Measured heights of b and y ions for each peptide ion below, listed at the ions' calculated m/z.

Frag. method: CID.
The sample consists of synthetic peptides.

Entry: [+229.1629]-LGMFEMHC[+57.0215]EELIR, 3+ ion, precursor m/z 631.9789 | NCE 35
288.203	7	y2
343.254	6	b1
400.276	4	b2
401.287	12	y3
410.205	1	y6(2+)
478.735	37	y7(2+)
530.330	19	y4
531.316	21	b3
538.267	24	b7(2+)
544.255	28	y8(2+)
608.776	10	y9(2+)
618.282	25	b8(2+)
659.372	34	y5
678.385	14	b4
682.310	13	y10(2+)
747.325	48	b10(2+)
776.341	8	y12(2+)
803.867	39	b11(2+)
807.427	84	b5
819.403	100	y6
860.409	15	b12(2+)
938.468	58	b6
956.462	28	y7
1075.527	4	b7
1087.502	5	y8
1216.545	2	y9

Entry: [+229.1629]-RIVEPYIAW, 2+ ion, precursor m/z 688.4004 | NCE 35
205.097	3	y1
276.134	6	y2
364.237	5	b4(2+)
386.271	2	b1
412.763	4	b5(2+)
494.295	23	b6(2+)
499.355	1	b2
550.837	61	b7(2+)
552.282	1	y4
586.355	100	b8(2+)
598.424	4	b3
649.334	9	y5
727.466	18	b4
987.582	15	b6
1100.667	19	b7
1171.704	12	b8

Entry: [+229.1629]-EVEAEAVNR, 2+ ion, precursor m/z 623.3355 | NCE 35
175.119	2	y1
230.137	17	y4(2+)
289.162	3	y2
330.177	2	y6(2+)
359.213	45	b1
388.230	3	y3
394.698	4	y7(2+)
458.281	22	b2
459.267	100	y4
587.324	59	b3
588.310	29	y5
658.361	29	b4
659.347	59	y6
787.404	95	b5
788.390	72	y7
858.441	59	b6
887.458	44	y8
957.509	35	b7
1071.552	25	b8

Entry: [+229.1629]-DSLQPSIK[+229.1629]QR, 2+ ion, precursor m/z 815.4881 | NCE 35
345.197	13	b1
432.229	7	b2
479.306	4	y6(2+)
543.335	2	y7(2+)
545.313	13	b3
599.877	2	y8(2+)
643.393	100	y9(2+)
660.435	6	y3
664.403	2	b8(2+)
673.372	42	b4
728.432	7	b9(2+)
770.425	2	b5
773.519	3	y4
857.457	2	b6
860.552	2	y5
957.604	51	y6
970.541	2	b7
1085.663	10	y7
1198.747	4	y8
1285.779	13	y9
1455.857	5	b9

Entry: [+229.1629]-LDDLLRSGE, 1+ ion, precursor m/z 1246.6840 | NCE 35
448.215	2	y4
458.281	6	b2
561.299	3	y5
573.308	20	b3
674.383	88	y6
686.392	9	b4
789.410	100	y7
799.476	14	b5
904.437	7	y8
955.577	18	b6
1042.609	4	b7
1099.631	18	b8